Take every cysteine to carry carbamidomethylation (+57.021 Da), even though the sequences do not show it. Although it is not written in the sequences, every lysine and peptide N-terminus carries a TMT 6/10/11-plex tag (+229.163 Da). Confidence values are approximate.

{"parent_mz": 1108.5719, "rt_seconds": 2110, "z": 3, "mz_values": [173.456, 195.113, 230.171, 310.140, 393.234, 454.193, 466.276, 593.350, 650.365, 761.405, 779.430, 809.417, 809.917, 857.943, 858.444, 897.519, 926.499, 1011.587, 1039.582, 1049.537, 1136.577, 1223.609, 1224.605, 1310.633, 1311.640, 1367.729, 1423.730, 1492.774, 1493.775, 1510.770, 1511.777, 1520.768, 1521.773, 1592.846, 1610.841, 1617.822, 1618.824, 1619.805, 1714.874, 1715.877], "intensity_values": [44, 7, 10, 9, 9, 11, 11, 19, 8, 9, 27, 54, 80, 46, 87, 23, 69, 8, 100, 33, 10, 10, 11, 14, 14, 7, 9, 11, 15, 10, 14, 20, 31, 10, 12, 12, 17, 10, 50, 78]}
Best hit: YLSWFLPTEGSVPPPLSSSPGGTSPSPPPR
Probability correct: 99%
Elemental formula: C151[13C]4H232N35[15N]O45
Calculated monoisotopic mass: 3322.7077 Da
Matched intensity: 86%
Cleavages seen: 15 of 29
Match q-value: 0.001
Organism: Homo sapiens
Precursor neutral mass: 3322.694 Da
Order not fixed by the main ion series: L2-S3, P7-S11, P15-L16, P20-S24, P25-S26, P27-R30
Matched peaks: PP internal 195.11, cleaved tag 230.17, b(1)+ 393.23, y(4)+ 466.28, b(3)+ 593.35, y(6)+ 650.37, b(4)+ 779.43, y(17)++ 809.42, y(17)++ iso1 809.92, y(18)++ 857.94, y(18)++ iso1 858.44, b(5)+ 926.50, a(6)+ 1011.59, b(6)+ 1039.58, y(11)+ 1049.54, y(12)+ 1136.58, y(13)+ 1223.61, y(13)+ iso1 1224.61, y(14)+ 1310.63, y(14)+ iso1 1311.64, b(11)-H2O+ 1492.77, b(11)-H2O+ iso1 1493.78, b(11)+ 1510.77, b(11)+ iso1 1511.78, y(16)+ 1520.77, y(16)+ iso1 1521.77, y(17)+ 1617.82, y(17)+ iso1 1618.82, y(18)+ 1714.87, y(18)+ iso1 1715.88

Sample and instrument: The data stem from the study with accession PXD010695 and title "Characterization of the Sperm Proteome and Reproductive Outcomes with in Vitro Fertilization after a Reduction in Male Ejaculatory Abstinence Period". Organism: Homo sapiens. The sample: material: sperm from semen; clinical group: normal. Protease used: trypsin. MS2 spectra: HCD, acquired on Orbitrap Fusion.